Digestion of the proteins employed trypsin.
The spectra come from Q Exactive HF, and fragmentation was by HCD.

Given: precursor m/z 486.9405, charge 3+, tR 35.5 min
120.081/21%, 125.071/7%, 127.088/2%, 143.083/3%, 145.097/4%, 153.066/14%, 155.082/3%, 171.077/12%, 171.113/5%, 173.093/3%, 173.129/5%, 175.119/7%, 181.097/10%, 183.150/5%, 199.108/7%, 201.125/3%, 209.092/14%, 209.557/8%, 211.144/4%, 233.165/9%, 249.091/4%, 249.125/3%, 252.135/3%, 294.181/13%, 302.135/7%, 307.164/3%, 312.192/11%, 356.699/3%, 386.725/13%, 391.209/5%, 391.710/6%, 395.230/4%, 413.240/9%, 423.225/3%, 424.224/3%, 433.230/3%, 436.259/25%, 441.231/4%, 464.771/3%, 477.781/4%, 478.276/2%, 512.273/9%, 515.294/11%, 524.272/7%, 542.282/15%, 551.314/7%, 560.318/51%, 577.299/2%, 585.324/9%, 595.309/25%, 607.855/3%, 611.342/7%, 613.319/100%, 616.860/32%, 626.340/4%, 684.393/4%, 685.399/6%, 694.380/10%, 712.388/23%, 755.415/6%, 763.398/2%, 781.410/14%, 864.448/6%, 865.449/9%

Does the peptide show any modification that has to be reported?
No modifications to list.

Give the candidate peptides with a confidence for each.
EPLFTVTRPGVSR
Confidence in the match: 99%

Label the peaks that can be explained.
- 560.318: y10^2
- 616.860: y11^2
- 436.259: y8^2
- 120.081: imm(F)
- 209.092: b2-H2O
- 386.725: y7^2
- 312.192: a3
- 515.294: y5
- 175.119: y1
- 199.108: a2
- 551.314: y10-H2O^2
- 755.415: y7-NH3
- 477.781: y9-H2O^2
- 607.855: y11-H2O^2

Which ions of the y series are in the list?
y1, y5, y7, y8, y10 and y11.